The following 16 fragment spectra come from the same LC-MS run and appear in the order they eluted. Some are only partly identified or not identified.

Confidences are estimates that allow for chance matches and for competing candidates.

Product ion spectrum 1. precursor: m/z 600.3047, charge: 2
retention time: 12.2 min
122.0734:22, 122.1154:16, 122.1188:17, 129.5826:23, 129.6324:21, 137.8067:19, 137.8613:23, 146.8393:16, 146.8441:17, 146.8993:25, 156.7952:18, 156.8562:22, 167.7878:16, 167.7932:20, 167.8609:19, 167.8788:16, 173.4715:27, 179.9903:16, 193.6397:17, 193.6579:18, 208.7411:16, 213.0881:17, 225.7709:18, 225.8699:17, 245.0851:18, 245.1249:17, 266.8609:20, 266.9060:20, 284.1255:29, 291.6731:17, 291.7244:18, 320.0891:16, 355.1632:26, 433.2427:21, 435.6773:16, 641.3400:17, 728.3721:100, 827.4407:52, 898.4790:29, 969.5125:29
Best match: ETAAVSAHTGAGK, 99%
Modifications: none | Specificity: one end was not made by the enzyme
Identified fragments: 433.2427 [y5], 641.3400 [y7], 728.3721 [y8], 827.4407 [y9], 898.4790 [y10], 969.5125 [y11], 213.0881 [b2-H2O], 284.1255 [b3-H2O], 355.1632 [b4-H2O]

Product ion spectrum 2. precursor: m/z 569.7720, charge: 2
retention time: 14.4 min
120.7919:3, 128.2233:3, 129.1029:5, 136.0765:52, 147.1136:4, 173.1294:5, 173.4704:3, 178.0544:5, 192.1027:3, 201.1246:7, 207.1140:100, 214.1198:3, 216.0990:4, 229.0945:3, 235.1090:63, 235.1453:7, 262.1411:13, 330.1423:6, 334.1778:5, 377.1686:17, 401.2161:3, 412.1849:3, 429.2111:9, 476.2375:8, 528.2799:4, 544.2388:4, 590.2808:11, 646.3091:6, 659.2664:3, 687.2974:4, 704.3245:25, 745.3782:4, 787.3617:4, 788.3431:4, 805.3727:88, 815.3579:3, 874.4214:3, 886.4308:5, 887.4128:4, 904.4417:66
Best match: AYVTNNVDDK, 99%
Modifications: none | Specificity: one end was not made by the enzyme
Identified fragments: 147.1136 [y1], 262.1411 [y2], 377.1686 [y3], 476.2375 [y4], 590.2808 [y5], 704.3245 [y6], 805.3727 [y7], 904.4417 [y8], 235.1090 [b2], 334.1778 [b3], 129.1029 [y1-H2O], 687.2974 [y6-NH3], 787.3617 [y7-H2O], 788.3431 [y7-NH3], 886.4308 [y8-H2O], 887.4128 [y8-NH3], 207.1140 [a2], 173.1294 [internal VT-CO], 201.1246 [internal VT], 214.1198 [internal NV], 216.0990 [internal TN], 229.0945 [internal NN], 330.1423 [internal TNN], 429.2111 [internal VTNN], 136.0765 [imm. Y]

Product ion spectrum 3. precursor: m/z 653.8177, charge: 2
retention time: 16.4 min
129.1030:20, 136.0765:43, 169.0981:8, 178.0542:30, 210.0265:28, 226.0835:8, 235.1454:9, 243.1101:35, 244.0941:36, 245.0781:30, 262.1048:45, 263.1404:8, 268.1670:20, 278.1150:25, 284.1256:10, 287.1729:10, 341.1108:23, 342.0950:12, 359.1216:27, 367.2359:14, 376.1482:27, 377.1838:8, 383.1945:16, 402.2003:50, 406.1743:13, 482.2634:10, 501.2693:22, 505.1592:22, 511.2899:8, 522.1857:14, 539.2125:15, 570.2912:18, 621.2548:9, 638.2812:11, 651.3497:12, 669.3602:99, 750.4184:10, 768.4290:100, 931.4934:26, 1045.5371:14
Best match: TGKDPAVVYNQD, 99%
Modifications: none | Specificity: one end was not made by the enzyme
Identified fragments: 262.1048 [y2], 376.1482 [y3], 539.2125 [y4], 638.2812 [y5], 287.1729 [b3], 402.2003 [b4], 570.2912 [b6], 669.3602 [b7], 768.4290 [b8], 931.4934 [b9], 1045.5371 [b10], 244.0941 [y2-H2O], 245.0781 [y2-NH3], 359.1216 [y3-NH3], 522.1857 [y4-NH3], 621.2548 [y5-NH3], 651.3497 [b7-H2O], 750.4184 [b8-H2O], 169.0981 [internal PA], 235.1454 [internal VY-CO], 243.1101 [internal NQ], 263.1404 [internal VY], 268.1670 [internal PAV], 278.1150 [internal YN], 284.1256 [internal DPA], 367.2359 [internal PAVV], 377.1838 [internal VYN], 383.1945 [internal DPAV], 406.1743 [internal YNQ], 136.0765 [imm. Y]

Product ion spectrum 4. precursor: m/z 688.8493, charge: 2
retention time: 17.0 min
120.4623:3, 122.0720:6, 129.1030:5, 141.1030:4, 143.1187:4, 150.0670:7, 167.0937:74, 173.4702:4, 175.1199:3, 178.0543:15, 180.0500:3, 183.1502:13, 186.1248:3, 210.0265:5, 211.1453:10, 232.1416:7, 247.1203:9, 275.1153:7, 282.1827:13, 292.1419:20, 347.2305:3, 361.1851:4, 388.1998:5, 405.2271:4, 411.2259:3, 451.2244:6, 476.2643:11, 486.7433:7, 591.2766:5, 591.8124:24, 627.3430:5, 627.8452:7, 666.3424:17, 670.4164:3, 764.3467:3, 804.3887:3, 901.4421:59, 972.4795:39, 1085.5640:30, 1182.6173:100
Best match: (cam)-HPIAPNVTEEGR, 50% / H(cam)PIAPNVTEEGR, 40%
Protein: Exported protein (MotB_1, Q1Q250)
Identified fragments (first sequence): 175.1199 [y1], 232.1416 [y2], 361.1851 [y3], 591.2766 [y5], 804.3887 [y7], 901.4421 [y8], 451.2244 [y8++], 972.4795 [y9], 486.7433 [y9++], 1085.5640 [y10], 1182.6173 [y11], 591.8124 [y11++], 292.1419 [b2], 405.2271 [b3], 476.2643 [b4], 167.0937 [a1], 183.1502 [internal PI-CO], 211.1453 [internal PI], 282.1827 [internal PIA]

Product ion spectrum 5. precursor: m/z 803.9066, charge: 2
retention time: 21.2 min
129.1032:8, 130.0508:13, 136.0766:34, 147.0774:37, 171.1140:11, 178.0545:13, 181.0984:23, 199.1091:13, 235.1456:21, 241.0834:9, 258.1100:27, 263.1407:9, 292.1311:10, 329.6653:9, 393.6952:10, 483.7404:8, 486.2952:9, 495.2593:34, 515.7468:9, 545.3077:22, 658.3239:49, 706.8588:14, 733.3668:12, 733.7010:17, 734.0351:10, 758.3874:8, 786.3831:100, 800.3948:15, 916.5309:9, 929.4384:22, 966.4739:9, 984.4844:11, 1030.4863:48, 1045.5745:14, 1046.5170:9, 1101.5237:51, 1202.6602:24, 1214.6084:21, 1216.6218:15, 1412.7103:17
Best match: VYQGINKLESQAEQ, 90%
Modifications: none | Protein: Putative hydroxylamine oxidoreductase hao (hao, Q1Q5N7) | Specificity: one end was not made by the enzyme
Identified fragments: 147.0774 [y1], 1046.5170 [y9], 1216.6218 [y11], 263.1407 [b2], 916.5309 [b8], 1045.5745 [b9], 130.0508 [y1-NH3], 258.1100 [y2-H2O], 658.3239 [b6-NH3], 235.1456 [a2], 136.0766 [imm. Y]

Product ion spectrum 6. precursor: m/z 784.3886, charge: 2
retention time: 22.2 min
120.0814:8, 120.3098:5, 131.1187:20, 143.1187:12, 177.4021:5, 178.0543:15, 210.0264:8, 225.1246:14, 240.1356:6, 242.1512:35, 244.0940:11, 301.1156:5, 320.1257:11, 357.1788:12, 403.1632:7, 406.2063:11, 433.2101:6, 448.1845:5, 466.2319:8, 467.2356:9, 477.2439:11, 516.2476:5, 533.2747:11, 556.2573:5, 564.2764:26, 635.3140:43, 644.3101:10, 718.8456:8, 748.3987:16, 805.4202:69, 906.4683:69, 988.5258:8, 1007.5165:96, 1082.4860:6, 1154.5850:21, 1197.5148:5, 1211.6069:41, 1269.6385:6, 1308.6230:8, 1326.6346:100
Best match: LQDGFTTGLASAGSSR, 99%
Modifications: none | Protein: S-layer protein (KsCSTR_09970, A0A6G7GLF5) | Specificity: one end was not made by the enzyme
Identified fragments: 406.2063 [y4], 477.2439 [y5], 564.2764 [y6], 635.3140 [y7], 748.3987 [y8], 805.4202 [y9], 906.4683 [y10], 1007.5165 [y11], 1154.5850 [y12], 1211.6069 [y13], 1326.6346 [y14], 242.1512 [b2], 357.1788 [b3], 1308.6230 [y14-H2O], 718.8456 [y15-H2O++], 225.1246 [b2-NH3], 644.3101 [b6-H2O], 244.0940 [internal QD], 301.1156 [internal QDG], 320.1257 [internal DGF], 448.1845 [internal QDGF], 120.0814 [imm. F]

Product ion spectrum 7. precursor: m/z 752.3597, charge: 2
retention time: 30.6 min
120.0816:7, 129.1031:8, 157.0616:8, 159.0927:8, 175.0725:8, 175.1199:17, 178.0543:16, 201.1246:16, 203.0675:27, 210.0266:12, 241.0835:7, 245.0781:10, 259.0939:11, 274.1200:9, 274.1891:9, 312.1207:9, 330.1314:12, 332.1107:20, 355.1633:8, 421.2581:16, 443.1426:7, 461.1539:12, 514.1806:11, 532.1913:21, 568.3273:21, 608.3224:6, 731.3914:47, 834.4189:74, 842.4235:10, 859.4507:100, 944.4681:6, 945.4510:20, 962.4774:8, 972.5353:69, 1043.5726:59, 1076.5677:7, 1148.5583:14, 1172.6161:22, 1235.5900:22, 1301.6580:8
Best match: SDEEAIQYFFVR, 99%
Modifications: none | Protein: Uncharacterized protein (KsCSTR_47440, A0A6G7GXD2) | Specificity: one end was not made by the enzyme
Identified fragments: 175.1199 [y1], 274.1891 [y2], 421.2581 [y3], 568.3273 [y4], 731.3914 [y5], 859.4507 [y6], 972.5353 [y7], 1043.5726 [y8], 1172.6161 [y9], 1301.6580 [y10], 203.0675 [b2], 332.1107 [b3], 461.1539 [b4], 532.1913 [b5], 842.4235 [y6-NH3], 443.1426 [b4-H2O], 514.1806 [b5-H2O], 175.0725 [a2], 241.0835 [internal EE-H2O], 245.0781 [internal DE], 259.0939 [internal EE], 312.1207 [internal EEA-H2O], 330.1314 [internal EEA], 120.0816 [imm. F]

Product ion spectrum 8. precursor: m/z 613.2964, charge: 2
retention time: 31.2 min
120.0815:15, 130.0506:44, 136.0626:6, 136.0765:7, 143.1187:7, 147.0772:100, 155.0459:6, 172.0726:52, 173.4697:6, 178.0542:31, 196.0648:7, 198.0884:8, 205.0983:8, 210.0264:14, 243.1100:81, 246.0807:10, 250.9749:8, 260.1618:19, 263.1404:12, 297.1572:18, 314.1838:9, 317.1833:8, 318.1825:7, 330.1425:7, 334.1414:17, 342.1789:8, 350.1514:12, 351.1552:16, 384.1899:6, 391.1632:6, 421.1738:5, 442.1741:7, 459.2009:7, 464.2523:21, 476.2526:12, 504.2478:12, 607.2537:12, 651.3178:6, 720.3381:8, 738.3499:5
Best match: GNAVSFGEFGLQ, 99%
Modifications: none | Protein: Large ribosomal subunit protein uL16 (rplP, A0A2C9CHS5) | Specificity: one end was not made by the enzyme
Identified fragments: 147.0772 [y1], 260.1618 [y2], 317.1833 [y3], 464.2523 [y4], 172.0726 [b2], 243.1100 [b3], 342.1789 [b4], 130.0506 [y1-NH3], 155.0459 [b2-NH3], 314.1838 [a4], 205.0983 [internal FG], 318.1825 [internal FGL], 334.1414 [internal FGE], 391.1632 [internal GEFG], 421.1738 [internal SFGE], 120.0815 [imm. F]

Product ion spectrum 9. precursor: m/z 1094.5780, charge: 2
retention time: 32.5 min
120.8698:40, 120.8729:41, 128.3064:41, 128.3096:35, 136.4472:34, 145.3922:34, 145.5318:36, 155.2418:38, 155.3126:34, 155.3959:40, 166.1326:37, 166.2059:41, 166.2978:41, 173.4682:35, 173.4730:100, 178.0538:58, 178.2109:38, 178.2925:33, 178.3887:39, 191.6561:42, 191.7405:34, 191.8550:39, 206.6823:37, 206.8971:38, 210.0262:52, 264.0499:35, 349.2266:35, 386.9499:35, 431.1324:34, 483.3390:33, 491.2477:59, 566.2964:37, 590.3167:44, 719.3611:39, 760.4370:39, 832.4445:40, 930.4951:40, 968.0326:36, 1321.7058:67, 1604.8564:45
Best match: TLGGPTGPSVTFQILEVTADGK, 90%
Modifications: none | Protein: S-layer protein (KsCSTR_09970, A0A6G7GLF5) | Specificity: one end was not made by the enzyme
Identified fragments: 491.2477 [y5], 590.3167 [y6], 719.3611 [y7], 832.4445 [y8], 1321.7058 [y12], 1604.8564 [y15], 930.4951 [y18++], 566.2964 [b7-H2O]

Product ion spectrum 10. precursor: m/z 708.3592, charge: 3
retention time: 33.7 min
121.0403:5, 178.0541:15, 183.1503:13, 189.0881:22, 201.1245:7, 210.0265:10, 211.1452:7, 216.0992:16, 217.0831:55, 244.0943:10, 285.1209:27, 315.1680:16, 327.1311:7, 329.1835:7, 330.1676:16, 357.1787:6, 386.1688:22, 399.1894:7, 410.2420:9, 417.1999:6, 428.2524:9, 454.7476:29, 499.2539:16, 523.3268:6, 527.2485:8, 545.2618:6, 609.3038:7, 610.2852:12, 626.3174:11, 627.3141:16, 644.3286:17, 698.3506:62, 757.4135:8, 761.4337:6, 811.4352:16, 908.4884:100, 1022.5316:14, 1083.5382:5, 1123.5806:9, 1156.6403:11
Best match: SELSQVLDQTNPLAQLTHE, 99%
Modifications: none | Protein: DNA-directed RNA polymerase subunit beta (rpoB, Q1Q128) | Specificity: one end was not made by the enzyme
Identified fragments: 285.1209 [y2], 386.1688 [y3], 499.2539 [y4], 627.3141 [y5], 698.3506 [y6], 811.4352 [y7], 908.4884 [y8], 454.7476 [y8++], 1022.5316 [y9], 1123.5806 [y10], 626.3174 [y11++], 217.0831 [b2], 330.1676 [b3], 417.1999 [b4], 545.2618 [b5], 644.3286 [b6], 757.4135 [b7], 609.3038 [y5-H2O], 610.2852 [y5-NH3], 399.1894 [b4-H2O], 527.2485 [b5-H2O], 1083.5382 [b10-H2O], 189.0881 [a2], 183.1503 [internal PL-CO], 201.1245 [internal LS], 211.1452 [internal PL], 216.0992 [internal SQ], 244.0943 [internal DQ], 315.1680 [internal SQV], 329.1835 [internal LSQ], 357.1787 [internal LDQ], 410.2420 [internal PLAQ], 428.2524 [internal LSQV], 523.3268 [internal PLAQL]

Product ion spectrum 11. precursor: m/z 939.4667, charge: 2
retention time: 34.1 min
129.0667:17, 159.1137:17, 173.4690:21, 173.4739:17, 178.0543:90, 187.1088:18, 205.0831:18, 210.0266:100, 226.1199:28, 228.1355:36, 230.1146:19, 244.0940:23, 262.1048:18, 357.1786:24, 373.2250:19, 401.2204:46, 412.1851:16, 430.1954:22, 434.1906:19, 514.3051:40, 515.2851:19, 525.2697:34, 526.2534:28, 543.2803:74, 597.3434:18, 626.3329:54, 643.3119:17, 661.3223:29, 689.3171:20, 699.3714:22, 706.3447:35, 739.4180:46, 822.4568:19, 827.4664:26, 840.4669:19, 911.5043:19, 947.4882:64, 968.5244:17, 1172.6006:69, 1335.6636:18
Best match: SVENLYPQPFGVITAGAD, 90%
Modifications: none | Protein: Glutamate synthase (NADPH) large chain (KsCSTR_24380, Q1Q3W5) | Specificity: one end was not made by the enzyme
Identified fragments: 205.0831 [y2], 262.1048 [y3], 434.1906 [y5], 947.4882 [y10], 1172.6006 [y12], 1335.6636 [y13], 187.1088 [b2], 430.1954 [b4], 543.2803 [b5], 706.3447 [b6], 244.0940 [y3-H2O], 412.1851 [b4-H2O], 525.2697 [b5-H2O], 526.2534 [b5-NH3], 689.3171 [b6-NH3], 159.1137 [a2], 515.2851 [a5], 230.1146 [internal TAG], 357.1786 [internal ENL], 401.2204 [internal PFGV], 514.3051 [internal PFGVI], 626.3329 [internal PQPFGV]

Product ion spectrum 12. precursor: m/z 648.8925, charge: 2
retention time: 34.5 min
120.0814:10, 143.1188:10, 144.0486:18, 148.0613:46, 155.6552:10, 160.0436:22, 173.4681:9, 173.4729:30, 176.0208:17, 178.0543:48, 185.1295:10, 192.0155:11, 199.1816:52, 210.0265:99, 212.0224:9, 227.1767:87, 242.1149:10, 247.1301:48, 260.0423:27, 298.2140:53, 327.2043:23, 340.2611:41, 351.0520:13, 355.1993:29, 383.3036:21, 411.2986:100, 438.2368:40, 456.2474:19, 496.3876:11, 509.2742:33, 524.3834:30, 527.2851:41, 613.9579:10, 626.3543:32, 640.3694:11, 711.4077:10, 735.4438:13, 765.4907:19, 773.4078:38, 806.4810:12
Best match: ILIAIPSGITAVE, 99%
Modifications: none | Protein: Cell shape-determining protein MreB (mreB, Q1PZZ1) | Specificity: one end was not made by the enzyme
Identified fragments: 148.0613 [y1], 247.1301 [y2], 773.4078 [y8], 227.1767 [b2], 340.2611 [b3], 411.2986 [b4], 524.3834 [b5], 765.4907 [b8], 199.1816 [a2], 383.3036 [a4], 496.3876 [a5], 185.1295 [internal IA], 242.1149 [internal PSG], 298.2140 [internal LIA], 355.1993 [internal IPSG], 456.2474 [internal PSGIT], 527.2851 [internal PSGITA]

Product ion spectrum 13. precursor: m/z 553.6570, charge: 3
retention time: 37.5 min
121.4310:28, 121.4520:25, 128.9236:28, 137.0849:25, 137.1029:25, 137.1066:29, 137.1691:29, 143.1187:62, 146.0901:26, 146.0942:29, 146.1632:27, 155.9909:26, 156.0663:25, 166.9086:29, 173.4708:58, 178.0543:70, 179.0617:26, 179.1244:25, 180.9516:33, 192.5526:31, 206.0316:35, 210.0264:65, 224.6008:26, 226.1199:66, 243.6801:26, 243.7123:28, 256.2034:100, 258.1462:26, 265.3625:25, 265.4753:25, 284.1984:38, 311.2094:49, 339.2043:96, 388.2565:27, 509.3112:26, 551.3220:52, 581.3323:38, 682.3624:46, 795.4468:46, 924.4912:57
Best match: (cam)-LLPGALIELMYIQK, 70%
Identified fragments: 388.2565 [y3], 551.3220 [y4], 682.3624 [y5], 795.4468 [y6], 924.4912 [y7], 284.1984 [b2], 509.3112 [b5], 258.1462 [y2-NH3], 143.1187 [a1], 256.2034 [a2], 226.1199 [internal PGA], 339.2043 [internal LPGA], 581.3323 [internal PGALIE]

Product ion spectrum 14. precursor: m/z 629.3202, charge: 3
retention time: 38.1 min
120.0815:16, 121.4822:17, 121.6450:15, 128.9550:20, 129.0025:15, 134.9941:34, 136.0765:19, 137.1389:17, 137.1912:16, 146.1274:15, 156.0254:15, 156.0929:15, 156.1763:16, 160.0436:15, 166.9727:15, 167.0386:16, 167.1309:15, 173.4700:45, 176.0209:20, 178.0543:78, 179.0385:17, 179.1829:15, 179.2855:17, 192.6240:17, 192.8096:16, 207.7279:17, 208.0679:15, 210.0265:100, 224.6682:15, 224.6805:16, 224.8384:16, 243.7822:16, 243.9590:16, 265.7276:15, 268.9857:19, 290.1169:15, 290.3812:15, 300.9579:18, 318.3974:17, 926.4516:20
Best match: DAILAEYALDTLESAYK, 60%
Identified fragments: 926.4516 [y8], 136.0765 [imm. Y]

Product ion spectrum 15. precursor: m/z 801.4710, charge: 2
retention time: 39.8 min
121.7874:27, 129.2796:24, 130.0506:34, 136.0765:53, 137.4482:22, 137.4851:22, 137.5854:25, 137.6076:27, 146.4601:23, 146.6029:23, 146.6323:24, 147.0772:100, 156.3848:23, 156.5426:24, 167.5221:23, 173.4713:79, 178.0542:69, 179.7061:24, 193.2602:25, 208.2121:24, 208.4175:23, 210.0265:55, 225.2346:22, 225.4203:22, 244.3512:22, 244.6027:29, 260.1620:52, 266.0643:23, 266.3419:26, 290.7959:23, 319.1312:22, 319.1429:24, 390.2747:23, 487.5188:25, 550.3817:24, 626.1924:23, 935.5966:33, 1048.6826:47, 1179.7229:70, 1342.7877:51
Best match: KLLPGALIELMYIQ, 90%
Modifications: none | Specificity: one end was not made by the enzyme
Identified fragments: 147.0772 [y1], 260.1620 [y2], 935.5966 [b9], 1048.6826 [b10], 1179.7229 [b11], 1342.7877 [b12], 130.0506 [y1-NH3], 136.0765 [imm. Y]

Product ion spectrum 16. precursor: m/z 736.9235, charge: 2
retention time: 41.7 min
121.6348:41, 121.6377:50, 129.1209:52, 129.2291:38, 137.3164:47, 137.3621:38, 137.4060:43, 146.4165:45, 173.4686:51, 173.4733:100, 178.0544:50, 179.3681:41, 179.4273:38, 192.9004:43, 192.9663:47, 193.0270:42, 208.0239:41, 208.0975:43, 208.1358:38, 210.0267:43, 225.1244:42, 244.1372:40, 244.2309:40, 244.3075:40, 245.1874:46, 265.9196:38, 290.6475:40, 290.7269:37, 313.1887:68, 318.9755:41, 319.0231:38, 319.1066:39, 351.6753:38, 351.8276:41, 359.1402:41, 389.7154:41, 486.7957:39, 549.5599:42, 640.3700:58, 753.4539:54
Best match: IAQVLDIVSGMTLL, 70%
Identified fragments: 245.1874 [y2], 313.1887 [b3], 640.3700 [b6], 753.4539 [b7]

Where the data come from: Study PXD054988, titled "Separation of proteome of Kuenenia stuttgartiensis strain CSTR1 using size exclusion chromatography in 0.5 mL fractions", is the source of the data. organism=Candidatus Kuenenia stuttgartensis. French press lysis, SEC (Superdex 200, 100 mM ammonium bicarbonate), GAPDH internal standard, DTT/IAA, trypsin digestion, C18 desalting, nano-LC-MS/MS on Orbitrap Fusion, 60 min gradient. Experimental condition: run type: fraction series; strain: CSTR1; material: cell extract; extract: size exclusion fraction F3 (0.5 mL); fraction: F3. The proteins underwent trypsin digestion. Fragmentation: HCD; instrument: Orbitrap Fusion.